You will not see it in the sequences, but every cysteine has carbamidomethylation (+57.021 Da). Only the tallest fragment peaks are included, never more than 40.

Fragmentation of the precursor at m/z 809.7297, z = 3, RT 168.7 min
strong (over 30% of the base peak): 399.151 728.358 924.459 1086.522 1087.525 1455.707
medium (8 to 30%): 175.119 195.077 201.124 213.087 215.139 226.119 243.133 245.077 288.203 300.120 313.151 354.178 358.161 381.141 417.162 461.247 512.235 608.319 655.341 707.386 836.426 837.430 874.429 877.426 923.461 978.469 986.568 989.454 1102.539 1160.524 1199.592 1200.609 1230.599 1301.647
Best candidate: [+42.0106]-TSSPSQTLQPQQLDNDEIDLR
How sure: fairly high, 90%
Modified residues: acetylation on the N-terminus | Formula: C100H163N29O41 | Matched intensity: 34% | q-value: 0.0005 | Precursor neutral mass: 2426.167 Da | Residues the ladder does not order: T1-Q9, P10-Q11, N15-D19
Annotation:
* 175.119 = y1
* 213.087 = b2-H2O
* 288.203 = y2
* 300.120 = b3-H2O
* 313.151 = PSQ internal
* 354.178 = QPQ internal
* 358.161 = DEI internal
* 655.341 = PSQTLQ internal
* 728.358 = y12++
* 874.429 = y7
* 989.454 = y8
* 1102.539 = y9
* 1230.599 = y10
* 1455.707 = y12
Likely also present: EDATIYSEVFATNR [z=2] - b2 245.077, b4 417.162, y4 461.247, y5 608.319, y6 707.386, y7 836.426, y8 923.461, y9 1086.522

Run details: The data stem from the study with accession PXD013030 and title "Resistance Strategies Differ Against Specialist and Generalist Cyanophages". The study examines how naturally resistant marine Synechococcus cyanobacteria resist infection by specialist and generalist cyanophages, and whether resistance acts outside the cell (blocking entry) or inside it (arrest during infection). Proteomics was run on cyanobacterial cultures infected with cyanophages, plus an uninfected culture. Experimental condition: organism: Synechococcus; treatment: cyanophage infection. Protease for the digest: trypsin. Instrument: Q Exactive (fragmentation by HCD).